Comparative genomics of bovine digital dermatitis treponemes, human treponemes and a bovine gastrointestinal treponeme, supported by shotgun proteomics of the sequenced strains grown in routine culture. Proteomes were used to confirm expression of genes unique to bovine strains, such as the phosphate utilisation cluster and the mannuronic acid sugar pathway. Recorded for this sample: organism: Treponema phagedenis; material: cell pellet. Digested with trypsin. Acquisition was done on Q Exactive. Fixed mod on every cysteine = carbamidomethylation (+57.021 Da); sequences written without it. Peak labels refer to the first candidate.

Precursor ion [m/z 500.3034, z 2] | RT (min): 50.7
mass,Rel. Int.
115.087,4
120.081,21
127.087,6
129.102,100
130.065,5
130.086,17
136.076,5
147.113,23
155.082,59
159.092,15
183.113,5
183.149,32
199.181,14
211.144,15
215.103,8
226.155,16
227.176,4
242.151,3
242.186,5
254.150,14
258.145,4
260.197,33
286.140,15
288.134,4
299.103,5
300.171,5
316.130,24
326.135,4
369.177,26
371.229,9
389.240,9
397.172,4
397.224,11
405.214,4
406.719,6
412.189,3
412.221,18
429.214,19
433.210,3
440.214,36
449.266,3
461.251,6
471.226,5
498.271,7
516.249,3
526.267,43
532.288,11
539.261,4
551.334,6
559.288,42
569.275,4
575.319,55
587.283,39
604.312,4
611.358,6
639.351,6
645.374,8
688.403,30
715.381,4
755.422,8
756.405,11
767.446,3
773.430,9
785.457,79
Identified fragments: y(1)+ +K 147.113, y(3)+ +WQ 461.251, y(4)+ +A 532.288, y(5)+ +I 645.374, y(6)+ +Q 773.430, b(2)+ +LL 227.176, y(1)-H2O+ 129.102, y(1)-NH3+ 130.086, y(2)-NH3+ 258.145, y(6)-NH3+ 756.405, a(2)+ 199.181, imm. W 159.092
Candidates, best first:
- LLQIAWQK, high, 90%
Modifications: none; Theoretical neutral mass: 998.5913 Da; Precursor error: +0.9 ppm; Share of listed intensity explained: 22%; Neutral mass: 998.592 Da